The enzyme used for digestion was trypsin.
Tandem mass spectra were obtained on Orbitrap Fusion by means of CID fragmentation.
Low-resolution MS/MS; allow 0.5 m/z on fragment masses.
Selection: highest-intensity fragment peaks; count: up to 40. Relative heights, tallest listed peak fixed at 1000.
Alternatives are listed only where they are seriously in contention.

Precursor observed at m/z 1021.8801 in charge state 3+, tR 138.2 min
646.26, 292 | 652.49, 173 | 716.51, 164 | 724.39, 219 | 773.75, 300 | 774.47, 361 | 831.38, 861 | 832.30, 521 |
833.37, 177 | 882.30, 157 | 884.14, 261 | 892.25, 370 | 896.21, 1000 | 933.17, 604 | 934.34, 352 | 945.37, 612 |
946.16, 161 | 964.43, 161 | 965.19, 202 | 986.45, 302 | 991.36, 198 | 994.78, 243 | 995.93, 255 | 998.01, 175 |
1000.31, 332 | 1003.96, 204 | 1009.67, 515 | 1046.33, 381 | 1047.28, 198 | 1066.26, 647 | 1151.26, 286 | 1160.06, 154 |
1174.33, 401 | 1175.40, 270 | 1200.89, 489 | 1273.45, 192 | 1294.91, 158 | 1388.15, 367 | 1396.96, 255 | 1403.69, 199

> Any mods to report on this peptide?
Yes, the peptide bears a TMT 6/10/11-plex tag on the N-terminus.

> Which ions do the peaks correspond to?
* 646.26 = y6
* 716.51 = b12(2+)
* 724.39 = b5
* 773.75 = b13(2+)
* 831.38 = b14(2+)
* 892.25 = b7
* 896.21 = b15(2+)
* 933.17 = y9
* 934.34 = y9+i
* 945.37 = b16(2+)
* 1000.31 = b17-H2O(2+)
* 1009.67 = b17(2+)
* 1046.33 = y10
* 1047.28 = y10+i
* 1066.26 = b18(2+)
* 1160.06 = b20(2+)
* 1174.33 = y11
* 1175.40 = y11+i
* 1273.45 = y12
* 1294.91 = b23-NH3(2+) or b23-H2O(2+)
* 1396.96 = b25(2+)
* 1403.69 = a12

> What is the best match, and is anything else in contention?
(+229.16)-RGAPLPAPALEEDDEVQITSVSTSVPR (near certain)

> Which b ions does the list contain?
b5, b7, b12, b13, b14, b15, b16, b17, b18, b20 and b25.

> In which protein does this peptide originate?
REST corepressor 2 (RCOR2, Q8IZ40), residues 405 to 431.